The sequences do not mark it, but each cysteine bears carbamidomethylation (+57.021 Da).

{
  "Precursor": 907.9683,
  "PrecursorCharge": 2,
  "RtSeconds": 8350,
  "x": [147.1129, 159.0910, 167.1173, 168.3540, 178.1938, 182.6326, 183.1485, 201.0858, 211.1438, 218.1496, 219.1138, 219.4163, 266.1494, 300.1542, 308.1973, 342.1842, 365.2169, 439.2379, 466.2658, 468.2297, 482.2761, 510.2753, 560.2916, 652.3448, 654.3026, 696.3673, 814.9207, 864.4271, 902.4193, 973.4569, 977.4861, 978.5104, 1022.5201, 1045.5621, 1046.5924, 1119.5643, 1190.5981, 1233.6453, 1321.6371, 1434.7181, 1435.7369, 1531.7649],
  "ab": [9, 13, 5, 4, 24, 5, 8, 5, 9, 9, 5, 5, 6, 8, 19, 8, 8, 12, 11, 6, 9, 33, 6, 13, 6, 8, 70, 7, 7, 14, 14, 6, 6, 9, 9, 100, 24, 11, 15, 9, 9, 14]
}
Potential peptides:
1. VSPPLMAPPCIWTFAK [very strong]
Molecular formula: C86H131N19O20S2; Calculated mass: 1813.9259 Da; Precursor error: -2.1 ppm; Share of listed intensity explained: 74%; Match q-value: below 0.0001
Identified fragments: 147.1129 -> y1 | 159.0910 -> imm(W) | 183.1485 -> PL-CO internal | 211.1438 -> PL internal | 218.1496 -> y2 | 219.1138 -> FA internal | 266.1494 -> b3-H2O | 308.1973 -> PPL internal | 342.1842 -> PLM internal | 365.2169 -> y3 | 439.2379 -> PPLM internal | 466.2658 -> y4 | 468.2297 -> PPCI internal | 510.2753 -> PPLMA internal | 560.2916 -> y9(2+) | 652.3448 -> y5 | 654.3026 -> PPCIW internal | 696.3673 -> b7 | 814.9207 -> y14(2+) | 1022.5201 -> y8 | 1119.5643 -> y9 | 1190.5981 -> y10 | 1321.6371 -> y11 | 1434.7181 -> y12 | 1531.7649 -> y13

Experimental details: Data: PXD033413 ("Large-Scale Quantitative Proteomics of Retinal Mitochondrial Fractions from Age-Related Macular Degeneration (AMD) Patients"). The sample was prepared from Homo sapiens. The sample: material: retinal pigment epithelium, organelle-enriched fraction; clinical group: early AMD (Minnesota Grading System stage 2). Digest: trypsin. Acquired on Orbitrap Fusion Lumos.